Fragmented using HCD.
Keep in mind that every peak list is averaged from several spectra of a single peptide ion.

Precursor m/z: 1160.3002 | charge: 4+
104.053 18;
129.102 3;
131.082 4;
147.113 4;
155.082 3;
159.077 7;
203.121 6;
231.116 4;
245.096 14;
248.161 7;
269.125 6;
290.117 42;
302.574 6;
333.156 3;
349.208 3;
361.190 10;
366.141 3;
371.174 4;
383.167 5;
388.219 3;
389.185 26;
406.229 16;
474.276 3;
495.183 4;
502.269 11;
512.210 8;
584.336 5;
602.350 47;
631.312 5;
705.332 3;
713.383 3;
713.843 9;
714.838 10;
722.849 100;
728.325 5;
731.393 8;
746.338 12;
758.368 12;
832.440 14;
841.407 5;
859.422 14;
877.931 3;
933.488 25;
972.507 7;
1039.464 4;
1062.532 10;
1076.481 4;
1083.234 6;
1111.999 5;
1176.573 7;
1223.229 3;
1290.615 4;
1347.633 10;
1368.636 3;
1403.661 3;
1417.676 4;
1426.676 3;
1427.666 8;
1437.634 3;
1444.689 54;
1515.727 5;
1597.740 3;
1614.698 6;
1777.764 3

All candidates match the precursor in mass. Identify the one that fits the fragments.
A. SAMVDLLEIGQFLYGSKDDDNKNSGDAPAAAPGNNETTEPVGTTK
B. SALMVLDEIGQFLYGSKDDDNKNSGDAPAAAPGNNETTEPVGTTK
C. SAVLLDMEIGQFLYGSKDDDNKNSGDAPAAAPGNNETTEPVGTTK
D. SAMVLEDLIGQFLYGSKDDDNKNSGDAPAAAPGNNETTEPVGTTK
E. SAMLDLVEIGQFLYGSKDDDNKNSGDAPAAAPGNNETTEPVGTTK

Option: D; peptide: SAMVLEDLIGQFLYGSKDDDNKNSGDAPAAAPGNNETTEPVGTTK.

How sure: 0.99
Fragment ions: immonium M at 104.053 | y1-H2O at 129.102 | a2 at 131.082 | y1 at 147.113 | int PG at 155.082 | b2 at 159.077 | int MV-CO at 203.121 | int MV at 231.116 | y2 at 248.161 | int PGN at 269.125 | b3 at 290.117 | int GQF at 333.156 | y3 at 349.208 | a4 at 361.190 | b4-H2O at 371.174 | int PGNN at 383.167 | y4-H2O at 388.219 | b4 at 389.185 | y4 at 406.229 | a5 at 474.276 | b5 at 502.269 | int PGNNE at 512.210 | y6-H2O at 584.336 | y6 at 602.350 | b6 at 631.312 | y7-H2O at 713.383 | y14-H2O++ at 713.843 | y14++ at 722.849 | b7-H2O at 728.325 | y7 at 731.393 | b7 at 746.338 | y15++ at 758.368 | y8 at 832.440 | b8-H2O at 841.407 | b8 at 859.422 | y18++ at 877.931 | y9 at 933.488 | b9 at 972.507 | y10 at 1062.532 | y11 at 1176.573 | y12 at 1290.615 | y13 at 1347.633 | y14-H2O at 1426.676 | y14-NH3 at 1427.666 | y14 at 1444.689 | y15 at 1515.727 | b31++ at 1597.740